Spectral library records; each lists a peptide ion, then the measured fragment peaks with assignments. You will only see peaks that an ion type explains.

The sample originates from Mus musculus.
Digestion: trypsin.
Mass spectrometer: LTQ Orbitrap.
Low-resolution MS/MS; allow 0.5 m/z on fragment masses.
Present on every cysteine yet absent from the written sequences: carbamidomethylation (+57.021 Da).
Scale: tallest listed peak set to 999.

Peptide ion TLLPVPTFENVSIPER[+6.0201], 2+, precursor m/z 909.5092
407.40 531 y3
408.40 55 y3 isotope
520.37 73 y4
524.36 115 b5
607.39 106 y5
647.92 410 y11^2
706.43 43 y6
745.84 999 y13^2
802.63 660 y14^2
841.48 80 a8
998.74 38 b9
1112.72 36 b10
1197.68 91 y10
1294.63 897 y11
1295.78 264 y11 isotope
1393.70 155 y12
1411.82 423 b13
1412.77 172 b13 isotope
1490.95 280 y13 or b14-H2O
Match probability: 99%

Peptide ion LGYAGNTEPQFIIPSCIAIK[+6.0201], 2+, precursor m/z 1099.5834
660.33 38 b7-NH3
696.93 29 y12^2
788.46 160 b8-H2O
789.40 270 b8-NH3
790.38 77 b8-NH3 isotope
794.46 999 y7
795.59 165 y7 isotope
806.36 63 b8
807.26 18 b8 isotope
907.60 346 y8
908.71 95 y8 isotope
1020.65 62 y9
1031.60 43 b10
1160.56 28 b11-H2O
1161.54 28 b11-NH3
1167.80 66 y10
1168.77 16 y10 isotope
1273.62 113 b12-H2O
1274.73 124 b12-NH3
1275.79 47 b12-NH3 isotope
1291.63 138 b12
1292.70 55 b12 isotope
1387.68 278 b13-NH3
1388.68 133 b13-NH3 isotope
1392.88 709 y12
1393.86 264 y12 isotope
1404.69 311 b13
1405.76 155 b13 isotope
1521.84 111 y13
1522.82 36 y13 isotope
1622.83 44 y14
1623.90 20 y14 isotope
Match probability: 99%

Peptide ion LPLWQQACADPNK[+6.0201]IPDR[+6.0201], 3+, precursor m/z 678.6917
393.41 72 y3
426.32 321 y7^2
635.01 102 y11^2
641.20 999 b11^2 or y16^3
754.34 347 y6
762.96 189 y13^2
837.50 33 b7
851.68 113 y7
856.12 540 y14^2
912.55 261 y15^2
927.65 186 b16^2
961.04 212 y16^2
997.48 28 b8
1183.53 181 b10
Match probability: 99%

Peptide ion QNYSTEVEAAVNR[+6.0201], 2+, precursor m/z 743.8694
295.26 73 y2
394.30 69 y3
406.29 188 b3
536.26 127 y5
665.27 193 y6
706.17 26 b6-NH3
734.66 999 precursor-H2O^2
764.14 86 y7
893.50 64 y8
951.14 24 b8
994.28 111 y9
1076.24 50 b10-NH3
1081.46 140 y10
1093.31 32 b10
1175.35 74 b11-NH3
Match probability: 99%

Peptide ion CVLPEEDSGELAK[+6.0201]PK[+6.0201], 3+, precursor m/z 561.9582
232.20 114 a2 or y2-H2O
260.17 100 b2
373.25 93 b3
421.18 70 y8^2
455.31 33 y4
478.69 26 y9^2
534.24 38 y10-H2O^2
543.53 60 y10^2
647.35 25 y12-H2O^2
656.43 738 y12^2
703.86 27 y13-H2O^2
712.98 999 y13^2
825.37 20 b7-H2O
Match probability: 99%